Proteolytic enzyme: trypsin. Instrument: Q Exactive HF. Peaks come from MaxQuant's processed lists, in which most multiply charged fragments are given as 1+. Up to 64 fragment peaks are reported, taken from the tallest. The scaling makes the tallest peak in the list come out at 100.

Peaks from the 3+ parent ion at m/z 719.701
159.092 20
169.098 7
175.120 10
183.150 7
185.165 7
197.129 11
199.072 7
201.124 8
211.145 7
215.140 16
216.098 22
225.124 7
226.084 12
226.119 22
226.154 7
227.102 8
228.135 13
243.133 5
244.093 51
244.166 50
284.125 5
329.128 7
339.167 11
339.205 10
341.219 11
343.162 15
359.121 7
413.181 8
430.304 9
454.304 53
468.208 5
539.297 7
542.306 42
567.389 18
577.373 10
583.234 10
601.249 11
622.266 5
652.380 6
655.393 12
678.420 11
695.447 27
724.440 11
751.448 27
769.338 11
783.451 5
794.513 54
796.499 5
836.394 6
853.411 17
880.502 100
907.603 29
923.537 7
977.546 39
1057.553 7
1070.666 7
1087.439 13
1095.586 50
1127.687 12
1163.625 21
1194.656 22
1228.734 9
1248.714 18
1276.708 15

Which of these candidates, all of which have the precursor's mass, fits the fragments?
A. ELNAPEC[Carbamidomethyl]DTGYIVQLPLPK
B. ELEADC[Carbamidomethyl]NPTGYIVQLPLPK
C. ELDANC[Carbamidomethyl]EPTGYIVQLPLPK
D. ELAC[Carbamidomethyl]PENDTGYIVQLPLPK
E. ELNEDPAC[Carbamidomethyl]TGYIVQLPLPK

It's E: ELNEDPAC[Carbamidomethyl]TGYIVQLPLPK.

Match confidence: confident
Annotated peaks:
215.140  a2+
225.124  b2-H2O+
226.154  y2-H2O+
243.133  b2+
244.166  y2+
284.125  internal DPA
329.128  internal PAC[Carbamidomethyl]
339.167  b3-H2O+
339.205  internal QLP
341.219  internal IVQ
359.121  internal NED
454.304  y4+
468.208  b4-H2O+
567.389  y5+
583.234  b5-H2O+
601.249  b5+
678.420  y6-NH3+
695.447  y6+
769.338  b7+
794.513  y7+
907.603  y8+
1070.666  y9+
1087.439  b10+
1127.687  y10+
1228.734  y11+